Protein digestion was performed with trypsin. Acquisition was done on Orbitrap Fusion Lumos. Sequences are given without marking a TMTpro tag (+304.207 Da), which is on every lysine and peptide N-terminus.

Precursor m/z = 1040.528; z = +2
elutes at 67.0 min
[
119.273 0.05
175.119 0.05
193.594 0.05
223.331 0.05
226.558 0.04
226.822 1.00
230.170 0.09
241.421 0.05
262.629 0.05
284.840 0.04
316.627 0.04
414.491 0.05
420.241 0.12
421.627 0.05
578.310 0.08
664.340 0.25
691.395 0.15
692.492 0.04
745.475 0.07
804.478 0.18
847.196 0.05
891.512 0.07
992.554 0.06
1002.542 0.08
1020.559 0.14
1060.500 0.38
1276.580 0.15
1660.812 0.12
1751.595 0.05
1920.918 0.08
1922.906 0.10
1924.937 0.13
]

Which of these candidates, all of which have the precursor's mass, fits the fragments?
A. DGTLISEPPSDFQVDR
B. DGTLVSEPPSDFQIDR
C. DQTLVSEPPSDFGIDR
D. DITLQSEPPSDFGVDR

A fits best.

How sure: 0.99
Ion assignments: 1060.50 y9; 664.34 y5; 804.48 b5; 1276.58 y11; 691.40 b4; 1020.56 b7; 420.24 b1; 1660.81 y15; 578.31 b3; 1002.54 b7-H2O; 891.51 b6; 992.55 a7; 175.12 y1